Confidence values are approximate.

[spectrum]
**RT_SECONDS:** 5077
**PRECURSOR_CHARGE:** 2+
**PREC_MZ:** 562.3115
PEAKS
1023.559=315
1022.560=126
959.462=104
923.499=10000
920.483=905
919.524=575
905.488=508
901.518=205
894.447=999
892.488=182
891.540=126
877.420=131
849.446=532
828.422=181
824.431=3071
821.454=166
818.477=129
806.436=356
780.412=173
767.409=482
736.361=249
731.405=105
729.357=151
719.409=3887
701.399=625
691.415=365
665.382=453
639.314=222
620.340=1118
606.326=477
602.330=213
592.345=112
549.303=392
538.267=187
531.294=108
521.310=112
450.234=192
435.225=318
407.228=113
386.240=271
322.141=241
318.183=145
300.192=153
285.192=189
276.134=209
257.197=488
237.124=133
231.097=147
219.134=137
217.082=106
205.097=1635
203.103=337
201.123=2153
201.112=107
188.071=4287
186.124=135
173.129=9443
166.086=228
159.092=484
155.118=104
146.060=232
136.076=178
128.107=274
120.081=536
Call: TVVGKTYGLW
Estimated probability: 99%
Formula: C54H82N12O14; Matched intensity: 62%; Protein match: Serine-threonine kinase receptor-associated protein (STRAP, Q9Y3F4); Residues: 294-303; Measured neutral mass: 1122.608 Da
Identified fragments: 136.08 immonium Y, 159.09 immonium W, 173.13 a2, 186.12 int GK, 201.12 b2, 205.10 y1, 285.19 int VGK, 300.19 b3, 318.18 y2, 322.14 int TYG, 386.24 int VGKT, 435.23 int TYGL, 450.23 int GKTY, 538.27 y4, 639.31 y5, 731.41 b7-H2O, 767.41 y6, 806.44 b8, 824.43 y7, 901.52 b9-H2O, 905.49 y8-H2O, 919.52 b9, 923.50 y8, 1022.56 y9
Further peaks fit a co-eluting peptide: TENDIRVMF, charge 2, m/z 562.77; its peaks: 166.09 y1, 231.10 b2, 665.38 y5, 729.36 b6, 780.41 y6, 828.42 b7, 894.45 y7, 959.46 b8

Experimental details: Derived from Homo sapiens. Sample conditions: material: primary tumor tissue (large intestine); clinical group: colorectal adenocarcinoma; extract: HLA class I peptides (W6/32 immunoprecipitation). Measurement was carried out with no protease digestion. The instrument used was Orbitrap Ascend.